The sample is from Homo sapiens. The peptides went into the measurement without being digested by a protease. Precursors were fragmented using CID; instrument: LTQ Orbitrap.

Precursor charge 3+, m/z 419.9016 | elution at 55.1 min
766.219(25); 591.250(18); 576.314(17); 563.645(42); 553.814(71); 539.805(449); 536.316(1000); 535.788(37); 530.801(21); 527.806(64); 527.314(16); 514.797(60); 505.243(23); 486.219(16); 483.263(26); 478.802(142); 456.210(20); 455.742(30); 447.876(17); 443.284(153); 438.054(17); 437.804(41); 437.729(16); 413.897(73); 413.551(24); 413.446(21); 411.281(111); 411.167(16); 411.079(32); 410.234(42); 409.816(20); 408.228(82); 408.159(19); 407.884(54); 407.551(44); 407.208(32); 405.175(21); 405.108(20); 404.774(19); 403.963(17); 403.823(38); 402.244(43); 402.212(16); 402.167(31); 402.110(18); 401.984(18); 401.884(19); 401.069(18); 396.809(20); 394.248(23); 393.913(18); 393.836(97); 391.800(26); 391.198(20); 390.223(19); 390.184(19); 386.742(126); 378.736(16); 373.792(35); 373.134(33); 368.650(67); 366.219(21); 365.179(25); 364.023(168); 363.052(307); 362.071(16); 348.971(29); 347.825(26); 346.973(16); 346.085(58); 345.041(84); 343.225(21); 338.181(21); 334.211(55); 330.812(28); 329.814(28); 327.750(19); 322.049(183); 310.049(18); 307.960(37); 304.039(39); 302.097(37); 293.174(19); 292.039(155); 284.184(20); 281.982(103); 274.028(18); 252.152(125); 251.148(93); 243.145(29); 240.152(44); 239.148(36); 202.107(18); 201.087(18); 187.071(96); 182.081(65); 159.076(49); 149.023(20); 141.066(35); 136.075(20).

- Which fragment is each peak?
    536.316 y9^2
  443.284 y7^2
  478.802 y8^2
  386.742 y6^2
  187.071 b2
  413.897 prec-H2O^3
  527.806 y9-NH3^2
  159.076 a2
  302.097 b3
  373.134 b4
  365.179 b7^2
  343.225 y5^2
  527.314 y9-H2O^2
  486.219 b5

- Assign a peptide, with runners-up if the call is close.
  GEDALSRIQRL [0.99]

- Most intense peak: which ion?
  m/z 536.316 = y9^2; the last 9 residues (DALSRIQRL), charge 2+.

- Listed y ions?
  y5, y6, y7, y8 and y9.

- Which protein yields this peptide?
  Activating molecule in BECN1-regulated autophagy protein 1 (AMBRA1, Q9C0C7), residues 1144 to 1154.